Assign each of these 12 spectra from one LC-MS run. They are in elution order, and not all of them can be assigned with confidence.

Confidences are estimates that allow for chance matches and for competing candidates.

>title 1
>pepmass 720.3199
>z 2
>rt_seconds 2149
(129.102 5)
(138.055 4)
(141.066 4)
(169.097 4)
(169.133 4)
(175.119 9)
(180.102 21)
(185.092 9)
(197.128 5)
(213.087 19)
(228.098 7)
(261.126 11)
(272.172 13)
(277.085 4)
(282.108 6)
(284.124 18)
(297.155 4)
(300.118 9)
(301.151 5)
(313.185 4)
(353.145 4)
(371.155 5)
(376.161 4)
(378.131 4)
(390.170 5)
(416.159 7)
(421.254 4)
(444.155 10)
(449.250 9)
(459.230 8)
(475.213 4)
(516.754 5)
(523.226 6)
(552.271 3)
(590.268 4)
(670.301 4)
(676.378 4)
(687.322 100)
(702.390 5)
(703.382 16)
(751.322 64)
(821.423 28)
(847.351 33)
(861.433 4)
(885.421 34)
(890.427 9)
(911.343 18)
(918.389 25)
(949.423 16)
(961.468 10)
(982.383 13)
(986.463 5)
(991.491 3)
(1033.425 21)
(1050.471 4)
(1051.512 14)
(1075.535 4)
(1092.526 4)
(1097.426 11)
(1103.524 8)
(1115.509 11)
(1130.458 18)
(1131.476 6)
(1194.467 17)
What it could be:
* LM(ox)ETPANM(diox)MTPR, unlikely, 25%
* LM(ox)ETPANMM(diox)TPR, unlikely, 15%
The fragments leave the site open.
Labelled peaks for the leading candidate:
ion	m/z
y8	949.423
y2	272.172
b2	261.126
y1	175.119
b2-CH4SO	197.128
b3	390.170
y8++	475.213
y9	1050.471

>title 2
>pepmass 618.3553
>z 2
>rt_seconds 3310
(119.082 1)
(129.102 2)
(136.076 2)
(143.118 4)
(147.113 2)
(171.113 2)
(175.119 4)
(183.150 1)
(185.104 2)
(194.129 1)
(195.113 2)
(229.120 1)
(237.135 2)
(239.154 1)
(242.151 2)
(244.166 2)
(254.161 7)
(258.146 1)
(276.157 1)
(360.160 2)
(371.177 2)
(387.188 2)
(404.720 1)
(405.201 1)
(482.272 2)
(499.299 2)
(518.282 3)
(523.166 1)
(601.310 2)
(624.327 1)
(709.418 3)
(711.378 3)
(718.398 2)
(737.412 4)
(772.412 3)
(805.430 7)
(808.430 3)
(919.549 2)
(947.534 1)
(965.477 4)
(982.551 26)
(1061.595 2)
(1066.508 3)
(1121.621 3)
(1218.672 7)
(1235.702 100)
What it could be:
* PRPIC(cam)IPINR, confident, 99%
From protein: DUF4773 domain-containing protein (g.30319, A0A1B6H059)
Cleavage: one end was not made by the enzyme
Labelled peaks:
ion	m/z
prec	1235.702
y8	982.551
b2	254.161
b6	737.412
y1	175.119
a6	709.418
y6	772.412
y9-NH3	1121.621
y4	499.299
b2-NH3	237.135
int PIC(cam)	371.177
b9	1061.595
y4-NH3	482.272
b5	624.327

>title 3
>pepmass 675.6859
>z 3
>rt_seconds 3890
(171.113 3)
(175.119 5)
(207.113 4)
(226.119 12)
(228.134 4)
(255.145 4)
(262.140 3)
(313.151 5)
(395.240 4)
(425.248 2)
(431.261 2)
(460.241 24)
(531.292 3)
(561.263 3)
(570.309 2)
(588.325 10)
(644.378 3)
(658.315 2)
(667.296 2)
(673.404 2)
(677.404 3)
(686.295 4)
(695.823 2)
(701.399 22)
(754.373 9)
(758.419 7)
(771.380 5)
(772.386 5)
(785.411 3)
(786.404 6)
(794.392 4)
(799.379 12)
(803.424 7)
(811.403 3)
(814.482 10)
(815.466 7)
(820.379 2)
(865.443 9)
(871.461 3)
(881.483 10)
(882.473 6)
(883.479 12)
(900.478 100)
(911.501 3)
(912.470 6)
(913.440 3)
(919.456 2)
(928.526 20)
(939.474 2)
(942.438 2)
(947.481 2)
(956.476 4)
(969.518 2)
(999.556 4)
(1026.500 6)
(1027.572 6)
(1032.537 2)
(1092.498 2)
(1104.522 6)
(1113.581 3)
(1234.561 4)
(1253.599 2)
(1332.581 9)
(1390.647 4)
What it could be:
* GLGS(ph)KYIINVPQSKPTDK, confident, 99%
From protein: Uncharacterized protein (g.10496, A0A1B6FNT3)
Labelled peaks:
ion	m/z
y8	900.478
y4	460.241
b7-H3PO4	701.399
b9-H3PO4	928.526
b7	799.379
int PQ	226.119
b8-H3PO4	814.482
y5	588.325
y7	803.424
b8	912.470
b9	1026.500
y7-NH3	786.404
b16++	882.473
a7	771.380
int PQS	313.151
b3	228.134
b6	686.295
y9	999.556
y10	1113.581
y7-H2O	785.411
b2	171.113
y2	262.140
b5-H3PO4	425.248
y16-NH3++	919.456

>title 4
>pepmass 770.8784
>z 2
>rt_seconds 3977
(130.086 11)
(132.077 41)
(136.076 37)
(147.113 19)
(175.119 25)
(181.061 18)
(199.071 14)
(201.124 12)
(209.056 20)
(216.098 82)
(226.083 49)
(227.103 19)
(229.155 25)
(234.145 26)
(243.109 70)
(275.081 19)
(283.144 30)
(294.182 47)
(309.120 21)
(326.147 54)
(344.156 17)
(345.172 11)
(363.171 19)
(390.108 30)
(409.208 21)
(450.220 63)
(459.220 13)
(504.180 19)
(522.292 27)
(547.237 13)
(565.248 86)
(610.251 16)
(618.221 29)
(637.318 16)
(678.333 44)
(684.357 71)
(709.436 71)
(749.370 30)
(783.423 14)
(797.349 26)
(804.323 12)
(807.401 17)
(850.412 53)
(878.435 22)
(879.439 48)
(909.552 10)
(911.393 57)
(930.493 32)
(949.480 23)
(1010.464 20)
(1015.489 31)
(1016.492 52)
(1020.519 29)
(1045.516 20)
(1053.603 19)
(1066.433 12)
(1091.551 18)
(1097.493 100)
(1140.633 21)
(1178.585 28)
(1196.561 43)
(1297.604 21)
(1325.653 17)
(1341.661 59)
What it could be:
* LDEHDFVPHFQR isolated at M+1, likely, 70%
Labelled peaks:
ion	m/z
y5	684.357
y7	930.493
y1	175.119
y8	1045.516
b5	610.251
y6	783.423
a2	201.124

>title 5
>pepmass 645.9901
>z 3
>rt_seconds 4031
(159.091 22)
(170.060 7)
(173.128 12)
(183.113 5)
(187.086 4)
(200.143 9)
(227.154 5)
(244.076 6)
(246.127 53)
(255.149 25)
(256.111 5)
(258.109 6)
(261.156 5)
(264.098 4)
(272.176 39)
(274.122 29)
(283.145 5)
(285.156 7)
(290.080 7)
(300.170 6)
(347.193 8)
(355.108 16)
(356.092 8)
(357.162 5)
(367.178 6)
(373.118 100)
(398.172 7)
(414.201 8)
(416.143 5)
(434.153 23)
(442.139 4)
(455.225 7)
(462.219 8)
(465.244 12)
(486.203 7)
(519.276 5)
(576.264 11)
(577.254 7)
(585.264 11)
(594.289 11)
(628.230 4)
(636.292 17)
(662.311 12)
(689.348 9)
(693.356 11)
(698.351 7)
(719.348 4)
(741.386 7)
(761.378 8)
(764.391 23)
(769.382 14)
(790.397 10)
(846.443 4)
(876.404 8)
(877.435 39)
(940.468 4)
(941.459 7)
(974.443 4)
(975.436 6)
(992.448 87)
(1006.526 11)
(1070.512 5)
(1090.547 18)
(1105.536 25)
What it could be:
* PHQC(cam)LPITIDVGTNNEK, likely, 70%
Labelled peaks:
ion	m/z
y10	1090.547
b5	636.292
y6	662.311
b8-H2O++	465.244
y7	761.378
y8	876.404
b6++	367.178
y3-NH3++	187.086
b7	846.443

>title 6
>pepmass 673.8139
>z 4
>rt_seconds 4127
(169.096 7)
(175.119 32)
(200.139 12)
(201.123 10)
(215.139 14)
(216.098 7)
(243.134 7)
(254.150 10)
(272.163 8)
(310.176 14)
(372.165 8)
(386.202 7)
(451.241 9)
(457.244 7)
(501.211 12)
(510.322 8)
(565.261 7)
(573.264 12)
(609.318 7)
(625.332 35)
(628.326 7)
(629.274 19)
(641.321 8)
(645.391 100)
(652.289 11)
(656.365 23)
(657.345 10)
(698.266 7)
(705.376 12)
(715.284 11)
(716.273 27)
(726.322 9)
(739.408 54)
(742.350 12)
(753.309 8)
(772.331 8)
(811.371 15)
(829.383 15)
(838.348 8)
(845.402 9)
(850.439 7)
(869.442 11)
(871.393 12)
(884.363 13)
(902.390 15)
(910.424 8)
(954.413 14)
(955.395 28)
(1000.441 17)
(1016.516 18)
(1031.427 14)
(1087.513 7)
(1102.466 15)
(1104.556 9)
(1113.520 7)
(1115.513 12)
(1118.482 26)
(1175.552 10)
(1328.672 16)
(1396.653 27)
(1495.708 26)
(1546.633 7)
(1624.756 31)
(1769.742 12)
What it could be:
* YDNHN(deam)APAAIEVDEAANRDPAFYK, possible, 50%
* YDN(deam)HNAPAAIEVDEAANRDPAFYK, unlikely, 30%
The fragments leave the site open.
From protein: Hemocyanin/hexamerin middle domain-containing protein (g.21749, A0A1B6FNL6)
Labelled peaks for the leading candidate:
ion	m/z
y5	625.332
y14	1624.756
b9	955.395
b6	716.273
y12	1396.653
b21++	1118.482
y13	1495.708
y2	310.176
b8	884.363
y15++	869.442
y11++	641.321
b6-H2O	698.266
y3	457.244

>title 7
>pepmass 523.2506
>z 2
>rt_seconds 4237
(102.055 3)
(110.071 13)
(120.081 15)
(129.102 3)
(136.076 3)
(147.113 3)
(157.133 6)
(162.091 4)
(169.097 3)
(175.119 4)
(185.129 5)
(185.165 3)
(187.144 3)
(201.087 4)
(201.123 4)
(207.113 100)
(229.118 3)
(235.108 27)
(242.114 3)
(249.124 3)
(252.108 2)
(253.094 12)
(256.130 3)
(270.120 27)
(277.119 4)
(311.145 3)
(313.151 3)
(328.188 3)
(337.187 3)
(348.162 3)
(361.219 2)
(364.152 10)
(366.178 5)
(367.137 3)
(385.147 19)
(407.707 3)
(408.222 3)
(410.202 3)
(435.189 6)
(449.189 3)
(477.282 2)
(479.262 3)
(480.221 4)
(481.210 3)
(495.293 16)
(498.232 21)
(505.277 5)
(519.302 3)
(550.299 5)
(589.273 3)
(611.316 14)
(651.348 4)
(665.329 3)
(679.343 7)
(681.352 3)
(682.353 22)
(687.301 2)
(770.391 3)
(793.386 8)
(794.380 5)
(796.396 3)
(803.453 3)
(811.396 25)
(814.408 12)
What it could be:
* SFEAILDHN, confident, 99%
From protein: V-type proton ATPase subunit a (g.13598, A0A1B6GVP0)
Cleavage: one end was not made by the enzyme
Labelled peaks:
ion	m/z
a2	207.113
y2	270.120
b2	235.108
y7	811.396
y6	682.353
y4	498.232
y3	385.147
F immonium	120.081
y5	611.316
H immonium	110.071
y2-NH3	253.094
b3	364.152
y7-H2O	793.386
int AI-CO	157.133
b4	435.189
int LDH	366.178
int AI	185.129
int LD-CO	201.123
int FE	277.119
int EA	201.087
y4-H2O	480.221
y3-H2O	367.137
y4-NH3	481.210
int FE-CO	249.124
y6-NH3	665.329
int ILDH	479.262
E immonium	102.055
int LD	229.118
y2-H2O	252.108

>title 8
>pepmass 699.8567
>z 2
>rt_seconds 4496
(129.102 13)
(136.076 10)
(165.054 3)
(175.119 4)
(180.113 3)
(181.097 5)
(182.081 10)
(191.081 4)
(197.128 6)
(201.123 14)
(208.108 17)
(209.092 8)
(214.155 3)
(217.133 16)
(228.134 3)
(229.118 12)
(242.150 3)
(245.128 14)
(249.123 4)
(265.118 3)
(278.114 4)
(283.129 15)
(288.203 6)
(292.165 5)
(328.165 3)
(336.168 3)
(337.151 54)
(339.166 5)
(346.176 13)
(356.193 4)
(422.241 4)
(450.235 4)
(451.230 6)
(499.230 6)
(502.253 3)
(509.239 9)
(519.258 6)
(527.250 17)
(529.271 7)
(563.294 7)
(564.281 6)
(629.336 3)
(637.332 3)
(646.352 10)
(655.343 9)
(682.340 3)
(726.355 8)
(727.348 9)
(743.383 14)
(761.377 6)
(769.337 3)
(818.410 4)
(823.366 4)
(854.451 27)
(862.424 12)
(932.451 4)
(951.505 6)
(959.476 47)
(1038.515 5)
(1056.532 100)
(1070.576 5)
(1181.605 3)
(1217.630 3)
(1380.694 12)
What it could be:
* QPQLNYKPFTY, confident, 99%
Cleavage: one end was not made by the enzyme
Labelled peaks:
ion	m/z
b3-NH3	337.151
b7-H2O	854.451
y4	527.250
b2-H2O	208.108
y2	283.129
int PFT	346.176
Y immonium	136.076
y1	182.081
b6-NH3	727.348
y4-H2O	509.239
y5	655.343
b2-NH3	209.092
b6-H2O	726.355
b5-H2O	563.294
int QLNY	519.258
b5-NH3	564.281
b8-H2O	951.505
y6	818.410
y7	932.451
int QLN	356.193
b4-NH3	450.235
b3-H2O	336.168
y5-H2O	637.332
b10	1217.630
int PFT-H2O	328.165
y2-H2O	265.118

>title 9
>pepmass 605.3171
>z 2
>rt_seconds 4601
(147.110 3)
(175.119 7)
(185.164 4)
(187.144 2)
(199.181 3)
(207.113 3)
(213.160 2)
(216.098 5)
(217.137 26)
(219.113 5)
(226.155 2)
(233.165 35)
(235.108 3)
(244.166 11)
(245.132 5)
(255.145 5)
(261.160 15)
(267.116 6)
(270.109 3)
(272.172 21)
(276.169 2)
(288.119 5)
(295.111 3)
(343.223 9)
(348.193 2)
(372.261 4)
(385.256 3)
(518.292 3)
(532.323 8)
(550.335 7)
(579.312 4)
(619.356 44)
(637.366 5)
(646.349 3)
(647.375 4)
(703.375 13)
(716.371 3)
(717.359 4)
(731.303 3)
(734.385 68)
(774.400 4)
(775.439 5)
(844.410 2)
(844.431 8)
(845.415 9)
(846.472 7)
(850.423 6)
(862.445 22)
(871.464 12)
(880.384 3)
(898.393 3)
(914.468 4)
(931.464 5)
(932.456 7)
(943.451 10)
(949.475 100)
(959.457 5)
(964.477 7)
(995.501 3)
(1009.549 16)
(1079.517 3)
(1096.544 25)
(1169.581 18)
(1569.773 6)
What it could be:
* IFSQN(deam)SFIPR, confident, 99%
From protein: Vitellogenin domain-containing protein (g.43791, A0A1B6EM12)
Labelled peaks:
ion	m/z
y8	949.475
y6	734.385
y5	619.356
a2	233.165
y9	1096.544
y7	862.445
y2	272.172
b2	261.160
y7-NH3	845.415
y7-H2O	844.431
y4	532.323
y8-NH3	932.456
y1	175.119
y2-NH3	255.145
int SQ	216.098
y8-H2O	931.464
y6-NH3	717.359
int FS-CO	207.113
y3	385.256
int FS	235.108
y9-NH3	1079.517
y6-H2O	716.371
b3	348.193

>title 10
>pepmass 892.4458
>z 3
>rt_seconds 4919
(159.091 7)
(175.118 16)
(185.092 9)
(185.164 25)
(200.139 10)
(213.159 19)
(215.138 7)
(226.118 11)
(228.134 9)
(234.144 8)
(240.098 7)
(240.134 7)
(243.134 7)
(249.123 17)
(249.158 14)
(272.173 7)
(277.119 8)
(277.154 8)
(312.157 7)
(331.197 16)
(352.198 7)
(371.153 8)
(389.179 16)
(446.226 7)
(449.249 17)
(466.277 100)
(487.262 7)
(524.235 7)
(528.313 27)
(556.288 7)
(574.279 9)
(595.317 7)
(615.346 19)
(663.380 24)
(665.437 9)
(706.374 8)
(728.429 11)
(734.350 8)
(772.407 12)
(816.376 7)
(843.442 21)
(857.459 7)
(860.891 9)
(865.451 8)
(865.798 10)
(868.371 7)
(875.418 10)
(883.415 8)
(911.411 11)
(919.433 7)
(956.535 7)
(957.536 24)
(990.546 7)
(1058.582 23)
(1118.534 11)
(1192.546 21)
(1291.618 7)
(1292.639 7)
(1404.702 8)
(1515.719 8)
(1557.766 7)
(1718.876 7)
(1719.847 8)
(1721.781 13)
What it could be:
* VLEMQQN(deam)LWQLADDKKEEIESK, unlikely, 35%
* VLEMQQNLWQ(deam)LADDKKEEIESK, unlikely, 20%
* VLEMQQ(deam)NLWQLADDKKEEIESK, unlikely, 10%
* VLEMQ(deam)QNLWQLADDKKEEIESK, unlikely, 10%
Labelled peaks for the leading candidate:
ion	m/z
a2	185.164
b2	213.159
y12	1404.702
y6	734.350
y2	234.144
y8	990.546
y11	1291.618
y8-NH3++	487.262
W immonium	159.091
y14	1718.876

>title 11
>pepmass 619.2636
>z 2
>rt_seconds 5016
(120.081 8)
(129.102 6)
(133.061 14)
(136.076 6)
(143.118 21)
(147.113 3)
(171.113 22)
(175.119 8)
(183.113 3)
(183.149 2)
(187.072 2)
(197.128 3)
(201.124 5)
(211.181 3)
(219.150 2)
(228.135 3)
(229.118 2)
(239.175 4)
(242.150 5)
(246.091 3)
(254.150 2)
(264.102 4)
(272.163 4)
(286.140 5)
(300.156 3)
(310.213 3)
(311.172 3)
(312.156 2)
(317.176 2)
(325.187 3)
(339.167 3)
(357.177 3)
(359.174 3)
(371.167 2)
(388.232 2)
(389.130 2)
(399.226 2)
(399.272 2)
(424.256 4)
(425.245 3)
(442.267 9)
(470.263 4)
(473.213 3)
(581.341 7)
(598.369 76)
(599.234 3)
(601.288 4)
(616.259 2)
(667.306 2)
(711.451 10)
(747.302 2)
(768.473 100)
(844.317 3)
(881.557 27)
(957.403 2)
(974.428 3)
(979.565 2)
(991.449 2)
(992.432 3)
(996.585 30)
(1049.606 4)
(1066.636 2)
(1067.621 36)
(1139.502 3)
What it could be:
* TDGDLNMNLMN, probable, 85%
Cleavage: one end was not made by the enzyme
Labelled peaks:
ion	m/z
y1	133.061
y2	264.102
b6-NH3	599.234
b9	974.428
y2-H2O	246.091
b8-NH3	844.317
y3-H2O	359.174
b6	616.259
b7	747.302
b4	389.130
b9-NH3	957.403

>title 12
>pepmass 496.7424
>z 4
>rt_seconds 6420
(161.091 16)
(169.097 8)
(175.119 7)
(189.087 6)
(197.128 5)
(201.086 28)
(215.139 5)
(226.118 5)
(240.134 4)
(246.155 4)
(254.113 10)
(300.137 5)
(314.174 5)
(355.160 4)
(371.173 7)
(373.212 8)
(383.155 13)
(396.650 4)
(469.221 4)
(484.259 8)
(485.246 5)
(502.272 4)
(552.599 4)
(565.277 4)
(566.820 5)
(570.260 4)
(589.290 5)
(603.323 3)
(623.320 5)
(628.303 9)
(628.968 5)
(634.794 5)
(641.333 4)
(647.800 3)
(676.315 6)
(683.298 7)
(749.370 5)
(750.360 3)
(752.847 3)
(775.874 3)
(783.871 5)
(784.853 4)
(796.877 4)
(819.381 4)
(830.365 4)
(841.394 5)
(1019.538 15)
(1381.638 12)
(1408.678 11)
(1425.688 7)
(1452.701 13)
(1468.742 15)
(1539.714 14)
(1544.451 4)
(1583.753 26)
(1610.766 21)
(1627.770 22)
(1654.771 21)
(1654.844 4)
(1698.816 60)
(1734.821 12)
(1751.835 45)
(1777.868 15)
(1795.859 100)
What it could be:
* TSPAMAILQSLTETQQAR + a calcium ion in place of two protons (+37.947 Da) (site open), probable, 90%
From protein: Uncharacterized protein (g.26822, A0A1B6FZ66)
Labelled peaks:
ion	m/z
y16	1795.859
y15	1698.816
y14	1627.770
b15	1610.766
a2	161.091
y16-H2O	1777.868
b13	1381.638
y12-NH3	1408.678
y4-H2O	484.259
int PA	169.097
int PAMA	371.173
y1	175.119
y12	1425.688
b2	189.087
y4-NH3	485.246
int LT	215.139
int PAM	300.137
int LT-H2O	197.128
y15-NH3++	841.394
y4	502.272
y2	246.155
y11-H2O++	647.800
y5	603.323

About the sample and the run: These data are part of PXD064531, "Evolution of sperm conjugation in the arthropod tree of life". The sample: organism: Cuerna striata; material: spermatostyles (pooled from several males); extract: SDS-PAGE gel slice, in-gel tryptic digest; fraction: gel slice 2. Cleaved with trypsin. Instrument | Orbitrap Fusion Lumos.